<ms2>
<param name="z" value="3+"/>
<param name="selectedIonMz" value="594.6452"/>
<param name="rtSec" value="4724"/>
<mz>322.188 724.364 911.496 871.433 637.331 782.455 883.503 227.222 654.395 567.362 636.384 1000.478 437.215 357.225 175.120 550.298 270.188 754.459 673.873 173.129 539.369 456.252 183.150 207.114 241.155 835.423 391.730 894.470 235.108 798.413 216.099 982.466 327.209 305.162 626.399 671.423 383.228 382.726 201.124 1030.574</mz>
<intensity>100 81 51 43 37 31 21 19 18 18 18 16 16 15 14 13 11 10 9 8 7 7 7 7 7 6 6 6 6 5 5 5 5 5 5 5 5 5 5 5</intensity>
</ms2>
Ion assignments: 175.120: y1+ +R; 322.188: y2+ +F; 437.215: y3+ +D; 550.298: y4+ +L; 637.331: y5+ +S; 724.364: y6+ +S; 871.433: y7+ +F; 1000.478: y8+ +E; 201.124: b2+ +LS; 357.225: b3+ +R; 567.362: b5+ +PL; 654.395: b6+ +S; 782.455: b7+ +Q; 391.730: b7++; 911.496: b8+ +E; 456.252: b8++; 305.162: y2-NH3+; 982.466: y8-H2O+; 636.384: b6-H2O+; 382.726: b7-H2O++; 894.470: b8-NH3+; 173.129: a2+; 539.369: a5+; 626.399: a6+; 754.459: a7+; 883.503: a8+; 207.114: int FS-CO; 216.099: int SQ; 235.108: int FS
Peptide: LSRPLSQEFSSLDFR
Match probability: 99%
PTMs: none; Elemental formula: C79H124N22O25; Calculated mass: 1780.9108 Da; Share of listed intensity explained: 87%; Cleavages seen: 12 of 14; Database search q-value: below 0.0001; Source protein: PDZ and LIM domain protein 2 (pdlim2, A0A8M3AVD9)

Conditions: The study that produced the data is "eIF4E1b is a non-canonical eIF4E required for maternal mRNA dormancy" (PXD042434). Sample species: Danio rerio. Proteins were proteolysed with trypsin. Fragmentation was done with HCD.